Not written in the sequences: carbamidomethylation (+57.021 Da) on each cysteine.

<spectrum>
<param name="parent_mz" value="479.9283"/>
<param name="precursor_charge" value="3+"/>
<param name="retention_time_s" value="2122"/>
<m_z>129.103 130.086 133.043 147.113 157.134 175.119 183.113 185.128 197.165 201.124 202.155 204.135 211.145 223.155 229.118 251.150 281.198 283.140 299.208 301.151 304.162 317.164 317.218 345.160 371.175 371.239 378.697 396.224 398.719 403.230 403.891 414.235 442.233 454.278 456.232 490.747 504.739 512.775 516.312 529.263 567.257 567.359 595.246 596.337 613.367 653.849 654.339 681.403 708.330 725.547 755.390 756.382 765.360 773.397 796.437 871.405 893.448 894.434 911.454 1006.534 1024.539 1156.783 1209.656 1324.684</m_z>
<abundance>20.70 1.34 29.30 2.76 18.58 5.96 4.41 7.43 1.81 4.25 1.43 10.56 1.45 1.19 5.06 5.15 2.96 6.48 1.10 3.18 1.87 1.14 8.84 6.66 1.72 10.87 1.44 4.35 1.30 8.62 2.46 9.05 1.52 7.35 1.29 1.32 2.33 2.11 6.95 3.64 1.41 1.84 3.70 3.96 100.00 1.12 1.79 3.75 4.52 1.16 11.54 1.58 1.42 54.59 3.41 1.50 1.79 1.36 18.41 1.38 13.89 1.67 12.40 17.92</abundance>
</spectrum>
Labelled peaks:
147.113 y1 +K
204.135 y2 +G
317.218 y3 +L
454.278 y4 +H
567.359 y5 +L
681.403 y6 +N
796.437 y7 +D
398.719 y7++
911.454 y8 +N[Deamidated]
456.232 y8++
1024.539 y9 +L
512.775 y9++
1209.656 y11 +GK
403.891 y11+++
1324.684 y12 +D
442.233 y12+++
229.118 b2 +ID
414.235 b4 +GK
871.405 b8
129.103 y1-H2O
130.086 y1-NH3
299.208 y3-H2O
893.448 y8-H2O
894.434 y8-NH3
1006.534 y9-H2O
654.339 y12-NH3++
396.224 b4-H2O
201.124 a2
301.151 int(DGK)
Proposed sequence: IDGKLN[Deamidated]DNLHLGK, probability 98%
Mods: deamidation on N6
Formula: C62H104N18O21
Calculated mass: 1436.7623 Da
Mass error: +0.5 ppm
Share of listed intensity explained: 34%
Bonds covered: 11 of 12
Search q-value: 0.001
Protein match: Merozoite surface protein 1 (MSP1, Q8I0U8)
Protein positions: 1178-1190
Measured neutral mass: 1436.763 Da
Order not fixed by the main ion series: G3-K4

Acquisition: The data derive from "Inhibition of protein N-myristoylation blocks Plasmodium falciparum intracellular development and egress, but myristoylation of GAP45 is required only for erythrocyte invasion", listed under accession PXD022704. Organism of origin: Plasmodium falciparum 3D7. Experimental condition: strain: 3D7; material: schizont-stage parasites (saponin-lysed infected erythrocytes); treatment: vehicle (DMSO); time: 11 hours labelling, 34 to 45 hours post-invasion; medium: RPMI 1640 with Albumax II; extract: YnMyr-labelled proteins, neutravidin enriched. Proteins were cut into peptides with trypsin. Data were collected on Q Exactive.